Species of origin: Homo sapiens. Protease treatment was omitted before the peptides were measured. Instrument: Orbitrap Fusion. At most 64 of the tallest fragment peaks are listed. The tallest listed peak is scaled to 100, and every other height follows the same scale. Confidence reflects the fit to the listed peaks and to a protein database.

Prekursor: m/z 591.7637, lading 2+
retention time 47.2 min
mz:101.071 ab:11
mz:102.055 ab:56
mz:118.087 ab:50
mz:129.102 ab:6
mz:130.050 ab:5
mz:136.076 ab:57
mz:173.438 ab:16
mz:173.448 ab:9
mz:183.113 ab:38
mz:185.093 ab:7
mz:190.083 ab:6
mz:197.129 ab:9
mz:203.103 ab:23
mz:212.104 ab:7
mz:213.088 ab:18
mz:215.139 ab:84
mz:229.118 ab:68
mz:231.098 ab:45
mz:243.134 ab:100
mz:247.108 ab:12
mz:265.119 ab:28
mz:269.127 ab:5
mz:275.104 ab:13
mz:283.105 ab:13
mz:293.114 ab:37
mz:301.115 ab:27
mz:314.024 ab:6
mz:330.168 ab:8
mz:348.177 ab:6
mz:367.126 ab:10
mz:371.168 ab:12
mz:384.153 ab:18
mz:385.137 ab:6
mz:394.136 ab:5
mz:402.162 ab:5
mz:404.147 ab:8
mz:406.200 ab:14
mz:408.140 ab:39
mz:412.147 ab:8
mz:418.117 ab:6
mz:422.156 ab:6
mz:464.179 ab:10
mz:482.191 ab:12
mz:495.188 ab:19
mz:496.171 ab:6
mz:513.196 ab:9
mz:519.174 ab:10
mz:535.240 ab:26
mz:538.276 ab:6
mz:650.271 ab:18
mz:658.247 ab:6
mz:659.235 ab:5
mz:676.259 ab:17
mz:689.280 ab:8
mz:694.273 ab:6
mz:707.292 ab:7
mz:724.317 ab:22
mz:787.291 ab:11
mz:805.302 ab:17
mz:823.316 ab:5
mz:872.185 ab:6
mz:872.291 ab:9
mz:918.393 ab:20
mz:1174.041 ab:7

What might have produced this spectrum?
  IEYEDGQTEV, 0.99

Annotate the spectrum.
immonium Q at 101.071 | immonium E at 102.055 | y1+ at 118.087 | immonium Y at 136.076 | int. TE-CO at 203.103 | int. TE-H2O at 213.088 | a2+ at 215.139 | y2-H2O+ at 229.118 | int. TE at 231.098 | b2+ at 243.134 | int. EY-CO at 265.119 | int. EY-H2O at 275.104 | int. EY at 293.114 | int. DGQ at 301.115 | y3-H2O+ at 330.168 | y3+ at 348.177 | int. DGQT at 402.162 | int. EYE-H2O at 404.147 | b3+ at 406.200 | int. YED at 408.140 | int. EYE at 422.156 | b4+ at 535.240 | b5+ at 650.271 | b6-H2O+ at 689.280 | b6+ at 707.292 | b8-H2O+ at 918.393

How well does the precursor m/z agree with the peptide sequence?
With a calculated m/z of 591.7617, the error comes to +3.4 ppm.